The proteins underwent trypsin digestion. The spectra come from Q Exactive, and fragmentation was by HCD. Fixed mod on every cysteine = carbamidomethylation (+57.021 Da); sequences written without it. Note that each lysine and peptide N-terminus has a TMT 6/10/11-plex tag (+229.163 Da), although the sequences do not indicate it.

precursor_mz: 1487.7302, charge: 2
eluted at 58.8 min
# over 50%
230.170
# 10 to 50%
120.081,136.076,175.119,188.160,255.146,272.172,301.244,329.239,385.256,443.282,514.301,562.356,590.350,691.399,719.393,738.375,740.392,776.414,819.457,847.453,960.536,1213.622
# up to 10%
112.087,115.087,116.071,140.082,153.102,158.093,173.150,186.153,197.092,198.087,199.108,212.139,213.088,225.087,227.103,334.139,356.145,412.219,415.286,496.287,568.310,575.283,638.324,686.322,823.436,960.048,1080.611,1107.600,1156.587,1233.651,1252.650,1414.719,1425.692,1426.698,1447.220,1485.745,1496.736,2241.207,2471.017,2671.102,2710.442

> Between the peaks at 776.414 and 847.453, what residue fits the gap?
A gap of 71.039 fits alanine (A), residue mass 71.037.

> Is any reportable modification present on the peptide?
Reportable modification: yes; oxidation on M19.

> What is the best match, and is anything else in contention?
{"VNFEGALFSGYAPDGGLYM(+15.99)PEELPR": "99%"}

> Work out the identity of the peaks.
230.170: tag ion
443.282: b2
329.239: b1
847.453: b6
562.356: a3
301.244: a1
776.414: b5
1213.622: y11-64
719.393: b4
590.350: b3
255.146: y2-17
740.392: y6
385.256: y3
960.536: b7
272.172: y2
175.119: y1
120.081: imm(F)
819.457: a6
514.301: y4
136.076: imm(Y)
691.399: a4
227.103: internal-PE
356.145: internal-PEE
158.093: y1-17
415.286: a2
1107.600: b8
199.108: internal-PE-28
112.087: imm(R-17)
1485.745: b12
1425.692: y13-64
823.436: y7-64
1414.719: b11
213.088: internal-PD
496.287: y4-18
334.139: internal-FEG
1496.736: y14-64
1233.651: b10-18

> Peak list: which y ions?
y1, y2, y3, y4 and y6.